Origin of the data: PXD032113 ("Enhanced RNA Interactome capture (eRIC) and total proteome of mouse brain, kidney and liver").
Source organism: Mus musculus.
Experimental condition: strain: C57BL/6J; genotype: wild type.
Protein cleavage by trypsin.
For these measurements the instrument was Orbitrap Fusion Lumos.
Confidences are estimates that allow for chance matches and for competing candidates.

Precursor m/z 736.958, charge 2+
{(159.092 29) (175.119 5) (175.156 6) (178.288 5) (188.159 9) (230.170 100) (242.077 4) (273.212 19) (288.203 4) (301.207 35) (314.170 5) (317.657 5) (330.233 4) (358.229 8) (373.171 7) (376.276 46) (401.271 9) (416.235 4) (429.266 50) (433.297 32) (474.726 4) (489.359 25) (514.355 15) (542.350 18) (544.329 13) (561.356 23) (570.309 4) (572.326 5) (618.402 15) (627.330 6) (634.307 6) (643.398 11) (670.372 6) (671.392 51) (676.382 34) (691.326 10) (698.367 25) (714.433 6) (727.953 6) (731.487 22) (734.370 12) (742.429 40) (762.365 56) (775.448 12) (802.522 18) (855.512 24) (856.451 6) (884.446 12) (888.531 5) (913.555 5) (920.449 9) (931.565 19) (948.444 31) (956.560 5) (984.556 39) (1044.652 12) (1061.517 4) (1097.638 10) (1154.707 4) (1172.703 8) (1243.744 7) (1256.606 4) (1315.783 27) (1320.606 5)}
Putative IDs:
* (+229.16)-AQLEALELK(+229.16): confident, 99%
Mods: a TMT 6/10/11-plex tag on the N-terminus and a TMT 6/10/11-plex tag on K9 | Share of listed intensity explained: 58% | Backbone bonds with an ion: 8 of 8 | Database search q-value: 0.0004 | Protein match: Probable helicase with zinc finger domain (Helz, Q6DFV5) | Species: Mus musculus | Order taken from the database: none
Ions assigned: 376.28 (y1); 489.36 (y2); 618.40 (y3); 731.49 (y4); 802.52 (y5); 931.57 (y6); 1044.65 (y7); 1172.70 (y8); 301.21 (b1); 429.27 (b2); 542.35 (b3); 671.39 (b4); 742.43 (b5); 855.51 (b6); 984.56 (b7); 1097.64 (b8); 913.56 (y6-H2O); 1154.71 (y8-H2O); 273.21 (a1); 401.27 (a2); 514.36 (a3); 643.40 (a4); 714.43 (a5); 956.56 (a7); 727.95 (precursor-H2O^2); 314.17 (internal LEA); 230.17 (intact tag)